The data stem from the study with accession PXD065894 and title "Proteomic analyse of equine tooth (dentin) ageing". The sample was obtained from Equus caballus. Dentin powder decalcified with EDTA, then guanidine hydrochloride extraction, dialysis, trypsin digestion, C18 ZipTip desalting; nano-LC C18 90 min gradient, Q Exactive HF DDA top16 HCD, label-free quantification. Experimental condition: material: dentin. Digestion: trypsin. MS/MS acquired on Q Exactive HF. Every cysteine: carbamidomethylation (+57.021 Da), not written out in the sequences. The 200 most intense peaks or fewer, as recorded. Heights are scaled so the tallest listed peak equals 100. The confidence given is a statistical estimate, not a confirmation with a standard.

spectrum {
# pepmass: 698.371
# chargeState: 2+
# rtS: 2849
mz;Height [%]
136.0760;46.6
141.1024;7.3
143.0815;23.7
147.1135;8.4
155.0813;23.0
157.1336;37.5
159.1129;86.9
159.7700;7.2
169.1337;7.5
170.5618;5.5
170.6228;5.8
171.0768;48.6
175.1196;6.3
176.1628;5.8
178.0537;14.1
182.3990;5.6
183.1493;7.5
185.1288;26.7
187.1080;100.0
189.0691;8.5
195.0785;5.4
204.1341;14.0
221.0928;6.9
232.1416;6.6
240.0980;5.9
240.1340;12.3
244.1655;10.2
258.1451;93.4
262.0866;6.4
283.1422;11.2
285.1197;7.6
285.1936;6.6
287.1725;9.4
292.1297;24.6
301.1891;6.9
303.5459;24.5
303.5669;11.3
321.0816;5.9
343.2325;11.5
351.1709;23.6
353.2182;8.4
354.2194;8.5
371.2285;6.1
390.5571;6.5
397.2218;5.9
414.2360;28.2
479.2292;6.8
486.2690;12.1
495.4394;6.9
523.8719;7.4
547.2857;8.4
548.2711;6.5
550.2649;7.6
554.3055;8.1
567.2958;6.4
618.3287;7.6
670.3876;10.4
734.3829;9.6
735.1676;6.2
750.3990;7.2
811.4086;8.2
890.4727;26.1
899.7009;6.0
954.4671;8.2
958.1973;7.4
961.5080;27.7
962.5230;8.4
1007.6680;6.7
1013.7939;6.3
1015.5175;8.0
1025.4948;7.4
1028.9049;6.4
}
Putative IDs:
#1 SVAIAGYALAQM[Oxidation]GK - 0.99
Formula: C61H102N16O19S | Share of listed intensity explained: 58% | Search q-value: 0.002 | Source protein: Complement C3 (C3, A0A9L0RG95) | Location: 1261-1274 | Neutral mass: 1394.727 Da | Order taken from the database: S1-V2, G6-Y7, A8-L9
Peaks accounted for:
147.1135	y1
204.1341	y2
351.1709	y3
479.2292	y4
550.2649	y5
734.3829	y7
954.4671	y9
1025.4948	y10
187.1080	b2
258.1451	b3
371.2285	b4
287.1725	y3-CH4SO
486.2690	y5-CH4SO
670.3876	y7-CH4SO
890.4727	y9-CH4SO
961.5080	y10-CH4SO
240.1340	b3-H2O
353.2182	b4-H2O
159.1129	a2
343.2325	a4
157.1336	internal-AI-CO
185.1288	internal-AI
221.0928	internal-GY
292.1297	internal-AGY
136.0760	immonium Y